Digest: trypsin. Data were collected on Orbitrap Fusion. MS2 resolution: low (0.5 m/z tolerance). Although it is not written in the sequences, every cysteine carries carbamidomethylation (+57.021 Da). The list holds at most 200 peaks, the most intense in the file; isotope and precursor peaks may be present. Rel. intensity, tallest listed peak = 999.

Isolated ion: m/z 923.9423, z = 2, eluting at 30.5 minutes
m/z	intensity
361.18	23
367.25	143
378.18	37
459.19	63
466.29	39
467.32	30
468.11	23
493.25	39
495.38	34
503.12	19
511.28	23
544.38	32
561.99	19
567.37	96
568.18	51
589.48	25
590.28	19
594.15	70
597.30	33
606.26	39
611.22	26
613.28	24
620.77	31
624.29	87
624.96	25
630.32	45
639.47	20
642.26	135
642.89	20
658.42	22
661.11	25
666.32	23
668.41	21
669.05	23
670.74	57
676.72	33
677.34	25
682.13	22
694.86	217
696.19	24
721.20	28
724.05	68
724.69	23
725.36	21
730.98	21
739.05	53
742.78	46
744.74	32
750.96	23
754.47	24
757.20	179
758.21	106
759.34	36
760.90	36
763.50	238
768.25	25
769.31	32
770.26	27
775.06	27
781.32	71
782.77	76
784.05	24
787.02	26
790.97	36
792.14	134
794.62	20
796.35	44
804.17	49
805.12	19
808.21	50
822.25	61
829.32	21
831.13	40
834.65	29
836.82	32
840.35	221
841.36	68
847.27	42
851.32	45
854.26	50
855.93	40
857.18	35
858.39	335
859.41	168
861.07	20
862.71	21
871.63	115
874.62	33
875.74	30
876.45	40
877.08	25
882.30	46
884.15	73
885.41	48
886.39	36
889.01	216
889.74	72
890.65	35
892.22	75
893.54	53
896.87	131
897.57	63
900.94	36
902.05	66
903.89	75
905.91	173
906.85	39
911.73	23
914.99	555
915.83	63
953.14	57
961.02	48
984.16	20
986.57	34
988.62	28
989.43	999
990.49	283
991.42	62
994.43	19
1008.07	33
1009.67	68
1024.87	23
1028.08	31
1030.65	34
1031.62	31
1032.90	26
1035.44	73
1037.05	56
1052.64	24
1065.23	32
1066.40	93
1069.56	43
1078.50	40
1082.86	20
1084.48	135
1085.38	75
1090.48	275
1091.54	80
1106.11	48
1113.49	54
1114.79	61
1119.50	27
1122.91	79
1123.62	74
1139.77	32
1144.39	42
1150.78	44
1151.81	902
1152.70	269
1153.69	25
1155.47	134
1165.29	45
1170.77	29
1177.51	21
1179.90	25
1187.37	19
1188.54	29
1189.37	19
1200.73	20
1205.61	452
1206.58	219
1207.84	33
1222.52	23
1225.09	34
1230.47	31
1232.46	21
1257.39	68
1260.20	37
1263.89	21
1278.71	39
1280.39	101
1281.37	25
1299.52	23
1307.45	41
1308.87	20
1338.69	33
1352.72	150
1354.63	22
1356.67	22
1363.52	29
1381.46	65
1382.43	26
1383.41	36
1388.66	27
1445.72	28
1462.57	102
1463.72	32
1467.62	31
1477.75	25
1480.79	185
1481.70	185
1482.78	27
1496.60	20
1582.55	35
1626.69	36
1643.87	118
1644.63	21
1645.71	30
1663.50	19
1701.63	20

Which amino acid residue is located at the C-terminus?
Lysine, written K.

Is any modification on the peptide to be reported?
None to report.

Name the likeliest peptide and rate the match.
TYTEFDTPEPVTVYGK, probability 99%

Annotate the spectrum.
367.25: y(3) | 466.29: y(4) | 567.37: y(5) | 624.29: b(5)-H2O | 642.26: b(5) | 666.32: y(6) | 757.20: b(6) | 758.21: b(6) M+1 | 763.50: y(7) | 792.14: y(14)++ | 840.35: b(7)-H2O | 841.36: b(7)-H2O M+1 | 858.39: b(7) | 859.41: b(7) M+1 | 914.99: p-H2O++ | 989.43: y(9) | 990.49: y(9) M+1 | 1066.40: b(9)-H2O | 1084.48: b(9) | 1085.38: b(9) M+1 | 1090.48: y(10) | 1091.54: y(10) M+1 | 1205.61: y(11) | 1206.58: y(11) M+1 | 1352.72: y(12) | 1480.79: b(13) | 1481.70: y(13) | 1482.78: y(13) M+1 | 1643.87: b(14)

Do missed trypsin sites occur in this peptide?
No site was missed.

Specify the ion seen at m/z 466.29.
The peak at m/z 466.29 belongs to y(4), i.e. the last 4 residues (VYGK), charge 1+.